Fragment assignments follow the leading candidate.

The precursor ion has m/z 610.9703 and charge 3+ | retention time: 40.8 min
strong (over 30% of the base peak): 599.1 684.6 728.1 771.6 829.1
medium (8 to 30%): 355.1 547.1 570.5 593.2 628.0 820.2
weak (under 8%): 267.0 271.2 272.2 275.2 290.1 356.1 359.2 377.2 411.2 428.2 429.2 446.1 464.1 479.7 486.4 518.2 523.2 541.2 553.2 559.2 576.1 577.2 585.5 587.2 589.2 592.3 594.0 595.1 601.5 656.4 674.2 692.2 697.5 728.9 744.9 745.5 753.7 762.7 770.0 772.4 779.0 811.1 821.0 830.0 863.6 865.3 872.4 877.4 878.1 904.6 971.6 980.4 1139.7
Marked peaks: 275.2 is y2 +KK, 486.4 is y8++, 1139.7 is y10 +PA, 570.5 is y10++, 628.0 is y11++ +D, 684.6 is y12++ +I, 728.1 is y13++ +S, 771.6 is y14++ +S, 829.1 is y15++ +D, 872.4 is y16++ +S, 290.1 is b3 +SSD, 377.2 is b4 +S, 464.1 is b5 +S, 820.2 is y15-H2O++, 547.1 is y15-H2O+++, 863.6 is y16-H2O++, 272.2 is b3-H2O, 446.1 is b5-H2O, 559.2 is b6-H2O, 770.0 is b15-H2O++
Best candidate: SSDSSIDPAPIELEDKK
Assignment confidence: confident
Modifications: none
Calculated monoisotopic mass: 1829.8895 Da
Backbone bonds with an ion: 9 of 16
Precursor neutral mass: 1829.889 Da

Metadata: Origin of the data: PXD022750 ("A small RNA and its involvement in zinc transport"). The sample material stems from Haloferax volcanii. Sample conditions: strain: H66; genotype: wild type; material: cells; extract: cytosolic fraction; medium: Hv-Ca medium with uracil; time: exponential phase (OD650 0.6-0.74). Protein digestion was performed with trypsin. Fragment spectra were generated by CID and measured on LTQ Orbitrap Velos. MS2 resolution: low (0.5 m/z tolerance).